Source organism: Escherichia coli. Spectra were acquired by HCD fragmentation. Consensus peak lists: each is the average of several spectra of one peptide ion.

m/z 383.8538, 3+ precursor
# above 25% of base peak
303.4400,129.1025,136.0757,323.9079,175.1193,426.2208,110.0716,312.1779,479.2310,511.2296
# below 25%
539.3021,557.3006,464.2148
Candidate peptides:
  KYGDM(ox)INHR | confident, 99%
Modified residues: oxidation on M5
Protein: Exoribonuclease 2 (rnb, P30850)
Protein's organism: Escherichia coli
Order taken from the database: Y2-D4
Matched peaks: 110.0716 (immonium H) | 136.0757 (immonium Y) | 175.1193 (y1) | 312.1779 (y2) | 426.2208 (y3) | 464.2148 (b4) | 479.2310 (y8-CH4SO++) | 511.2296 (y8++) | 539.3021 (y4)